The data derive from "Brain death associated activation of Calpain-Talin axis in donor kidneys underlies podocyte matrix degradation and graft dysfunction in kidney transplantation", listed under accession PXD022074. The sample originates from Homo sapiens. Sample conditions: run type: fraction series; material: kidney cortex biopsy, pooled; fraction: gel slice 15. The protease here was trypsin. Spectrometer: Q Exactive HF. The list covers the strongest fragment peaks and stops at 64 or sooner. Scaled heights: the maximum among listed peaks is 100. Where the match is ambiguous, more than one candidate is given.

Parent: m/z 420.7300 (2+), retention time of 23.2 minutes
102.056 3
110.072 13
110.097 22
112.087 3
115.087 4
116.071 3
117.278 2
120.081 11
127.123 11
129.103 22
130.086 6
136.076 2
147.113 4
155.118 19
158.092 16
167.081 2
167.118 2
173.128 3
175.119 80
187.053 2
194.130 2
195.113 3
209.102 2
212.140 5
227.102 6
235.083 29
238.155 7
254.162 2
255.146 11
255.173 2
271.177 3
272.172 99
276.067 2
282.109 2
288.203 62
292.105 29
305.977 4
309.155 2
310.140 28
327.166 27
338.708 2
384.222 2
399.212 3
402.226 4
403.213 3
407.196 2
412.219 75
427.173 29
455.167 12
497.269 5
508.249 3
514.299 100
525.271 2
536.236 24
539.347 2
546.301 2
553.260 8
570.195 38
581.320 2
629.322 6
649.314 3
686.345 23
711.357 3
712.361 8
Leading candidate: (+26)-KGDPELR
Conf.: high
Intensity explained: 57% | Species: Homo sapiens | Neutral mass: 839.445 Da | Residues the ladder does not order: P4-E5
Annotation: 175.12 is y1 | 288.20 is y2 | 514.30 is y4 | 629.32 is y5 | 686.35 is y6 | 155.12 is b1 | 212.14 is b2 | 327.17 is b3 | 553.26 is b5 | 158.09 is y1-NH3 | 271.18 is y2-NH3 | 497.27 is y4-NH3 | 194.13 is b2-H2O | 195.11 is b2-NH3 | 309.16 is b3-H2O | 310.14 is b3-NH3 | 407.20 is b4-NH3 | 536.24 is b5-NH3 | 649.31 is b6-NH3 | 127.12 is a1 | 525.27 is a5 | 412.22 is precursor-NH3++ | 227.10 is internal-PE | 102.06 is Imm-E | 112.09 is Imm-R-NH3